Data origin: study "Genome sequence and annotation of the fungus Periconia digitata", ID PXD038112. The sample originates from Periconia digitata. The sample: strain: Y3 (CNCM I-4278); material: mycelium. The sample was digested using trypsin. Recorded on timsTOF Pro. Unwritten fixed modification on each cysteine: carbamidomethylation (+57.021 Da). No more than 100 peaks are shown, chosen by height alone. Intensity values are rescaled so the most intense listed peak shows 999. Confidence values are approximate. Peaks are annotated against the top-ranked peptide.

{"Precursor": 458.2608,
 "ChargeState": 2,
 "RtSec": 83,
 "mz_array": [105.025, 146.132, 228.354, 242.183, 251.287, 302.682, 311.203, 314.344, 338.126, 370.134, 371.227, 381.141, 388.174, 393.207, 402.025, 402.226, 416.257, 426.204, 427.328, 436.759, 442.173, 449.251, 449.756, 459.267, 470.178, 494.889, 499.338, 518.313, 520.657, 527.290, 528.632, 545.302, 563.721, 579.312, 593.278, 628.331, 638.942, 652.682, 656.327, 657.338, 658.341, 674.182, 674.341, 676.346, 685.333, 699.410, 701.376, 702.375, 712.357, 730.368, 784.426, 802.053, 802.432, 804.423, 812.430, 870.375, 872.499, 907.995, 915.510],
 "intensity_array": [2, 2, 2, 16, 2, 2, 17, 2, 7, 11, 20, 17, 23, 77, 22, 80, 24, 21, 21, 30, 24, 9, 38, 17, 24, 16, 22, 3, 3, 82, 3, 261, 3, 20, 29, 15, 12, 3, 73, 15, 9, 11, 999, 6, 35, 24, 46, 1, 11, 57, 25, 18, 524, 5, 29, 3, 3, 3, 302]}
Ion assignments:
416.257,y3+
545.302,y4+
674.341,y5+
802.432,y6+
242.183,b2+
371.227,b3+
628.331,b5+
527.290,y4-H2O+
656.327,y5-H2O+
784.426,y6-H2O+
393.207,y6-NH3++
449.251,p-H2O++
449.756,p-NH3++
Proposed sequence: LKEEQLR
Match probability: 98%
Modified residues: none
Monoisotopic mass: 914.5185 Da
Matched intensity: 68%
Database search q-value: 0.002
Protein: Septin-type G domain-containing protein (PDIGIT_LOCUS3122, A0A9W4U9E9)
Location: 314-320
Precursor neutral mass: 914.507 Da